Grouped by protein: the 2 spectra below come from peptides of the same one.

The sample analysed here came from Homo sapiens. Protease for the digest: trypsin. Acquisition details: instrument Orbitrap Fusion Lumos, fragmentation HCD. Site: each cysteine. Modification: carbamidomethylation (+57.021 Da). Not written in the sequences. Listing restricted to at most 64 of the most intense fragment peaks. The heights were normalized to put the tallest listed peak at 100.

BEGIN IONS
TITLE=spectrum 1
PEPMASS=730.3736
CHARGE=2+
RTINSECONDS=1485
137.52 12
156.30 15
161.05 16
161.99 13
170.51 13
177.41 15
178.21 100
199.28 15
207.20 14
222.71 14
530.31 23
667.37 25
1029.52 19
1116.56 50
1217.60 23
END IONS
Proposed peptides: {"K[GG]TSYAQHQQVR": "99%"}
Fragment assignments: 530.31 y4+ | 667.37 y5+ | 1029.52 y8+ | 1116.56 y9+ | 1217.60 y10+

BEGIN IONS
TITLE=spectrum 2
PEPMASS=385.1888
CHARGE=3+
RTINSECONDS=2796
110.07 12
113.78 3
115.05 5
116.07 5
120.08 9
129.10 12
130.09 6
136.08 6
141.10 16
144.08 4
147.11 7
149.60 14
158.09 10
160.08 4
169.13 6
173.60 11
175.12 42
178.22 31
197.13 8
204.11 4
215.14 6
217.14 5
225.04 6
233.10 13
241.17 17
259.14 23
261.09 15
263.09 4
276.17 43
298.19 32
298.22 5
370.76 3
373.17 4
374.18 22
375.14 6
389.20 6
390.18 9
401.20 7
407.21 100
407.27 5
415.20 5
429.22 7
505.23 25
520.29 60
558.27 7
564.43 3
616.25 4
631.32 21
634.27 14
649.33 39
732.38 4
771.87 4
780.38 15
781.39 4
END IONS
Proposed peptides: {"K[GG]MMEIMTR": "99%"}
Fragment assignments: 175.12 y1+ | 276.17 y2+ | 407.21 y3+ | 204.11 y3++ | 520.29 y4+ | 649.33 y5+ | 780.38 y6+ | 374.18 b2+ | 505.23 b3+ | 634.27 b4+ | 158.09 y1-NH3+ | 259.14 y2-NH3+ | 389.20 y3-H2O+ | 390.18 y3-NH3+ | 631.32 y5-H2O+ | 616.25 b4-H2O+ | 233.10 int MT | 261.09 int ME | 263.09 int MM

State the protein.
Small ribosomal subunit protein eS1 (RPS3A, P61247).

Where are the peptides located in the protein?
KTSYAQHQQVR (152-162), KMMEIMTR (167-174).

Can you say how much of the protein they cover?
19 of the 264 residues, or 7%.